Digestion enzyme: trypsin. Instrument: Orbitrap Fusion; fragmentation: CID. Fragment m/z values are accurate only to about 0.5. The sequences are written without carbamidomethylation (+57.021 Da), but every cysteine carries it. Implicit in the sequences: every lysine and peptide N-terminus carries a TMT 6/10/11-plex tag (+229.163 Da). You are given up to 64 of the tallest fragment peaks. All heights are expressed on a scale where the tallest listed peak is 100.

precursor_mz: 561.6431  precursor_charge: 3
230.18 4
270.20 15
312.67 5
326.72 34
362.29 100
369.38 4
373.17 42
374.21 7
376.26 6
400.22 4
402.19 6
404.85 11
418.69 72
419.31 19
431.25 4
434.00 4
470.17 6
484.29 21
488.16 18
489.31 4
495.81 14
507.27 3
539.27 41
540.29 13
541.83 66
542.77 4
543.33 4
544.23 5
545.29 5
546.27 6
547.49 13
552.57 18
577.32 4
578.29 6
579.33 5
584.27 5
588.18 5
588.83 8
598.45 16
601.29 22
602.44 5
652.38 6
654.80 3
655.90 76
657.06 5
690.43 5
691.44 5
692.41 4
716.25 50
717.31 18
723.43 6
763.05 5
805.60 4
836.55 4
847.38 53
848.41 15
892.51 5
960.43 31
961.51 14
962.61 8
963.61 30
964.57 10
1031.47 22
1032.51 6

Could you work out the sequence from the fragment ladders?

The uncharged mass of the precursor at m/z 561.6431 (3+) is 1681.907 Da.

The y-ion series, read from the C-terminus, with a start of 19.018 (water plus a proton):
y? 373.17: +354.15 = a stretch that the mass alone does not identify
y? 488.16: +114.99 = D
y? 601.29: +113.13 = L/I
y? 716.25: +114.96 = D
y? 847.38: +131.13 = M
y? 960.43: +113.05 = L/I
y? 1031.47: +71.04 = A
The gap from the last y ion to the whole peptide (MH+) is 651.44, which corresponds to a stretch that the mass alone does not identify

b ladder as read from the N-terminus, with a proton (1.007) as the base:
b2 402.19: +401.18 = a gap that may be A + T, or D + G, after taking off the terminal +229.16 (this step gives no order)
b3 539.27: +137.08 = H
b4 652.38: +113.11 = L/I
b5 723.43: +71.05 = A
b6 836.55: +113.12 = L/I

What the steps support is <gap 401.18>HLALMDLD<gap 354.15>; they leave the rest open. Any L could be I.

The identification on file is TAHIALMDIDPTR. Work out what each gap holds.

401.18: [TMT6plex]-TA, 401.248 by calculation
354.15: PTR, 354.202 by calculation
Total: 1681.902 Da calculated, 1681.907 Da from the precursor.

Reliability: very strong
Fragment ions:
270.20	b3(2+)
326.72	b4(2+)
362.29	b5(2+)
373.17	y3
402.19	b2
418.69	b6(2+)
470.17	y4-H2O
484.29	b7(2+)
488.16	y4
489.31	y4 isotope
539.27	b3
540.29	b3 isotope
541.83	b8(2+)
584.27	y5-NH3
598.45	b9(2+)
601.29	y5
602.44	y5 isotope
652.38	b4
655.90	b10(2+)
716.25	y6
717.31	y6 isotope
723.43	b5
836.55	b6
847.38	y7
848.41	y7 isotope
960.43	y8
961.51	y8 isotope
1031.47	y9
1032.51	y9 isotope